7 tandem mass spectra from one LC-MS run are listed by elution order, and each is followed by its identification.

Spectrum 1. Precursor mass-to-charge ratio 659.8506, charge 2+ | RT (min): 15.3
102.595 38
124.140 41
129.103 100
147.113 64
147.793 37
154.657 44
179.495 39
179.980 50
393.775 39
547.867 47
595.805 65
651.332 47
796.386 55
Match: KKEHC(+57.02)QLTFK (confidence 0.90)
Modified residues: carbamidomethylation on C5; Matched intensity: 50%; Bonds covered: 3 of 9; Neutral mass: 1317.687 Da
Peaks accounted for: 147.11 [y1] | 796.39 [y6] | 595.81 [y9 2+] | 129.10 [y1-H2O] | 651.33 [parent-NH3 2+]

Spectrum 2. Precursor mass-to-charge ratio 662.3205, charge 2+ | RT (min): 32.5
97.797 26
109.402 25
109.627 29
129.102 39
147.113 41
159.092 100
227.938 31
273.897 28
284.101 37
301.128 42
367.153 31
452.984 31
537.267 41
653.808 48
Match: WNETQKFNEK (confidence 0.90)
Modified residues: none; Matched intensity: 63%; Bonds covered: 3 of 9; Neutral mass: 1322.626 Da
Peaks accounted for: 147.11 [y1] | 537.27 [y4] | 301.13 [b2] | 129.10 [y1-H2O] | 284.10 [b2-NH3] | 653.81 [parent-NH3 2+] | 159.09 [W immonium]

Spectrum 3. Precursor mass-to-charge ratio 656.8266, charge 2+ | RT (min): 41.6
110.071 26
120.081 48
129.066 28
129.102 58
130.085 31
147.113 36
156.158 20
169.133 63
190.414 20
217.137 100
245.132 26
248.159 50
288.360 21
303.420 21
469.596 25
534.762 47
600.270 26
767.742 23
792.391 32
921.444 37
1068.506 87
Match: LMFETEKGETK (confidence 0.90)
Modified residues: none; Matched intensity: 70%; Bonds covered: 6 of 10; Neutral mass: 1311.639 Da
Peaks accounted for: 147.11 [y1] | 248.16 [y2] | 792.39 [y7] | 921.44 [y8] | 1068.51 [y9] | 534.76 [y9 2+] | 600.27 [y10 2+] | 245.13 [b2] | 129.10 [y1-H2O] | 130.09 [y1-NH3] | 217.14 [a2] | 120.08 [F immonium]

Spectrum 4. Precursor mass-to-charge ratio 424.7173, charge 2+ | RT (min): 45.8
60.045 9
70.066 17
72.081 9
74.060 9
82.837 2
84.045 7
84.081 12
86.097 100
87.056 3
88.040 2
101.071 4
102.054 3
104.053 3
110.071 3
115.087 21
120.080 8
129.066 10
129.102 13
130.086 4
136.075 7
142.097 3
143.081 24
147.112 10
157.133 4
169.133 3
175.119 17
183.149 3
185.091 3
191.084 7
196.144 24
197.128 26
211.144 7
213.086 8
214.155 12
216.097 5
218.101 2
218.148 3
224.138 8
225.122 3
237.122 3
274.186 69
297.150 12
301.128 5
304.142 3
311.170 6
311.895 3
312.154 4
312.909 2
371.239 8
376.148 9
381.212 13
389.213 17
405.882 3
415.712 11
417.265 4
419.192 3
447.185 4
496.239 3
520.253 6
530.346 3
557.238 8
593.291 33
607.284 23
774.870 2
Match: QISMDVR (confidence 0.99)
Modified residues: none; Matched intensity: 48%; Bonds covered: 5 of 6; Neutral mass: 847.420 Da
Peaks accounted for: 175.12 [y1] | 274.19 [y2] | 389.21 [y3] | 520.25 [y4] | 607.28 [y5] | 304.14 [y5 2+] | 224.14 [b2-H2O] | 225.12 [b2-NH3] | 311.17 [b3-H2O] | 312.15 [b3-NH3] | 557.24 [b5-H2O] | 101.07 [a1] | 214.16 [a2] | 415.71 [parent-H2O 2+] | 447.19 [internal-ISMD] | 60.05 [S immonium] | 72.08 [V immonium] | 84.05 [Q-NH3 immonium] | 86.10 [L/I immonium] | 88.04 [D immonium] | 104.05 [M immonium]

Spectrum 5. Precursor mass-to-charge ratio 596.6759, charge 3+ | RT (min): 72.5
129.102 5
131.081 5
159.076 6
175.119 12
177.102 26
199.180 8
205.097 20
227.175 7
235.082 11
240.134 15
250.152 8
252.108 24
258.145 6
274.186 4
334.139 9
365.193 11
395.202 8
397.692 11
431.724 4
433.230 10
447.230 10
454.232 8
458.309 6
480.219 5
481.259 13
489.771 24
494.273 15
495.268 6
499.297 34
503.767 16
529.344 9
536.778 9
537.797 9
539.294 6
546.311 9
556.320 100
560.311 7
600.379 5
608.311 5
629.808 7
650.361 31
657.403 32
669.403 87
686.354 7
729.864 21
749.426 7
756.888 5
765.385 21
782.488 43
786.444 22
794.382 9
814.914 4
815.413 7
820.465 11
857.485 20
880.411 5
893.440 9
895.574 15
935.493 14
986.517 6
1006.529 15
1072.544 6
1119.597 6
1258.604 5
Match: NHIDKADVLLLGPQVR (confidence 0.99)
Modified residues: none; Matched intensity: 50%; Bonds covered: 12 of 15; Neutral mass: 1787.006 Da
Peaks accounted for: 175.12 [y1] | 274.19 [y2] | 499.30 [y4] | 250.15 [y4 2+] | 556.32 [y5] | 669.40 [y6] | 782.49 [y7] | 895.57 [y8] | 252.11 [b2] | 365.19 [b3] | 480.22 [b4] | 608.31 [b5] | 794.38 [b7] | 397.69 [b7 2+] | 893.44 [b8] | 447.23 [b8 2+] | 1006.53 [b9] | 503.77 [b9 2+] | 560.31 [b10 2+] | 539.29 [y5-NH3] | 235.08 [b2-NH3] | 199.18 [internal-LL-CO] | 227.18 [internal-LL]
Probably mixed in: GTVASLGEHDAVGVVYGR, charge 3, m/z 596.31; its peaks: 159.08 [b2] | 258.15 [b3] | 395.20 [y3] | 494.27 [y4] | 650.36 [y6] | 749.43 [y7] | 820.47 [y8] | 935.49 [y9] | 1072.54 [y10]

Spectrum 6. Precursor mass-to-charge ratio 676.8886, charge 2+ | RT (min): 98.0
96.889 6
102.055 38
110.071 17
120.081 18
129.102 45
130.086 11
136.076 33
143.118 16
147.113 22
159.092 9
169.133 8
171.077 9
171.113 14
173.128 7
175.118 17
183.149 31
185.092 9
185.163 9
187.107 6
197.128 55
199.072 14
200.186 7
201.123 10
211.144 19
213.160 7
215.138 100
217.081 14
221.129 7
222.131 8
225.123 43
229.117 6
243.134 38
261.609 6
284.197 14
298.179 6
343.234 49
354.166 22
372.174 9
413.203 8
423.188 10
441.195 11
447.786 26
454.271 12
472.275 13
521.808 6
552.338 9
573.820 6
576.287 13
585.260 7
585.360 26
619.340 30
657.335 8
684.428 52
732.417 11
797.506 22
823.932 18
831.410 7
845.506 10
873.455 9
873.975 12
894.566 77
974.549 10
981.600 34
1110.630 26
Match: ELESPIVLEPVK (confidence 0.99)
Modified residues: none; Matched intensity: 68%; Bonds covered: 9 of 11; Neutral mass: 1351.763 Da
Peaks accounted for: 147.11 [y1] | 343.23 [y3] | 472.28 [y4] | 585.36 [y5] | 684.43 [y6] | 797.51 [y7] | 894.57 [y8] | 447.79 [y8 2+] | 981.60 [y9] | 1110.63 [y10] | 243.13 [b2] | 372.17 [b3] | 129.10 [y1-H2O] | 130.09 [y1-NH3] | 225.12 [b2-H2O] | 354.17 [b3-H2O] | 441.20 [b4-H2O] | 102.06 [a1] | 215.14 [a2] | 169.13 [internal-PV-CO] | 183.15 [internal-PI-CO] | 185.09 [internal-SP] | 185.16 [internal-IV-CO] | 197.13 [internal-PV] | 199.07 [internal-ES-H2O] | 211.14 [internal-PI] | 213.16 [internal-IV] | 217.08 [internal-ES] | 552.34 [internal-PIVLE]

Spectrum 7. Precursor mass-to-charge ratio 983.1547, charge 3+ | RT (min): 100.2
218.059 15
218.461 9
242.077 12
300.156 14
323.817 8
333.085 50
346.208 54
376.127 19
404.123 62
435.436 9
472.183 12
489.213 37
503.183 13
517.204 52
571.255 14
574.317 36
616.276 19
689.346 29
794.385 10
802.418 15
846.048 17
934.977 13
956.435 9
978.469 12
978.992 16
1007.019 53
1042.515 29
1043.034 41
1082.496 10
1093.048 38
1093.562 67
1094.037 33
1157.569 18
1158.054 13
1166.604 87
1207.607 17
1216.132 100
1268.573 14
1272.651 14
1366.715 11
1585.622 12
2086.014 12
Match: GC(+57.02)DAIVFTAGSGGSTGHDKTLLIDLDGAAK (confidence 0.90)
Modified residues: carbamidomethylation on C2; Matched intensity: 69%; Bonds covered: 13 of 29; Neutral mass: 2946.442 Da
Peaks accounted for: 346.21 [y4] | 574.32 [y6] | 689.35 [y7] | 802.42 [y8] | 934.98 [y19 2+] | 1007.02 [y21 2+] | 1042.52 [y22 2+] | 1093.05 [y23 2+] | 1166.60 [y24 2+] | 1216.13 [y25 2+] | 1272.65 [y26 2+] | 218.06 [b2] | 333.09 [b3] | 404.12 [b4] | 517.20 [b5] | 616.28 [b6] | 1157.57 [y24-H2O 2+] | 1207.61 [y25-NH3 2+] | 376.13 [a4] | 489.21 [a5] | 300.16 [internal-DAI]

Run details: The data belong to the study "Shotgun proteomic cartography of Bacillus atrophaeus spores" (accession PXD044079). The sample was taken from Bacillus atrophaeus ATCC 9372. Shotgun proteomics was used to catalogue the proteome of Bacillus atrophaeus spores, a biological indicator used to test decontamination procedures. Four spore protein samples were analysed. Conditions of this sample: strain: ATCC 9372; material: spores; extract: SDS-PAGE single band, trypsin digest. The peptides come from proteins digested with trypsin. Instrument: Q Exactive HF.